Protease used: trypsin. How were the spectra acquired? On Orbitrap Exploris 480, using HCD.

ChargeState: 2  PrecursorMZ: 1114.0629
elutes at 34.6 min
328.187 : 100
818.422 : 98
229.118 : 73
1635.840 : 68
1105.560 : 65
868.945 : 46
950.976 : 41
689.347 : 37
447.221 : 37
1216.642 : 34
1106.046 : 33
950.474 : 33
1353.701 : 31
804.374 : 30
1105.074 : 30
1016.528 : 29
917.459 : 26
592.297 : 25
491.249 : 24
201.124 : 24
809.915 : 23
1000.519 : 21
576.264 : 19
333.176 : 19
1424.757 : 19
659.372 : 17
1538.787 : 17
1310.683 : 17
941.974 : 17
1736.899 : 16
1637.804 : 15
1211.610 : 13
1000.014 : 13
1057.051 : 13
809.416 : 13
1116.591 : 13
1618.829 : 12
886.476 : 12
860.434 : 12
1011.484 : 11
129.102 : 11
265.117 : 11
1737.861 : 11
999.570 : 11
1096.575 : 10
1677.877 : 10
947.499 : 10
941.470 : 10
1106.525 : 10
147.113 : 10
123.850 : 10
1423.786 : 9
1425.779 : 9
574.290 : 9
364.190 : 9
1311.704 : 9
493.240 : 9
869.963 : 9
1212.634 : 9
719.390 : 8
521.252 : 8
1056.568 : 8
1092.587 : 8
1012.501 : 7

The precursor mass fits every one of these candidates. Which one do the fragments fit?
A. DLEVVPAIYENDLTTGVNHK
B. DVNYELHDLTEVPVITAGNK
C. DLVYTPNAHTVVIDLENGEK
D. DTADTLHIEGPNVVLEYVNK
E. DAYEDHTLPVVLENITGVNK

(C)
b and y ions with a match: 5 for A, 3 for B, 26 for C, 2 for D and 2 for E.

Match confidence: 90%
Fragment ions: 129.102 -> y1-H2O | 147.113 -> y1 | 201.124 -> a2 | 229.118 -> b2 | 265.117 -> int YT | 328.187 -> b3 | 333.176 -> y3 | 364.190 -> int VYT | 447.221 -> y4 | 491.249 -> b4 | 574.290 -> b5-H2O | 576.264 -> y5 | 592.297 -> b5 | 689.347 -> b6 | 804.374 -> y7 | 809.416 -> y15-H2O 2+ | 809.915 -> y15-NH3 2+ | 818.422 -> y15 2+ | 860.434 -> y16-NH3 2+ | 868.945 -> y16 2+ | 917.459 -> y8 | 941.470 -> y17-H2O 2+ | 941.974 -> y17-NH3 2+ | 950.474 -> y17 2+ | 950.976 -> y17 2+ isotope | 1000.014 -> y18 2+ | 1000.519 -> y18 2+ isotope | 1011.484 -> b9 | 1016.528 -> y9 | 1056.568 -> y19 2+ | 1105.074 -> parent-H2O 2+ | 1105.560 -> parent-NH3 2+ | 1211.610 -> b11 | 1216.642 -> y11 | 1310.683 -> b12 | 1353.701 -> y12 | 1424.757 -> y13 | 1538.787 -> b14 | 1618.829 -> y15-NH3 | 1635.840 -> y15 | 1736.899 -> y16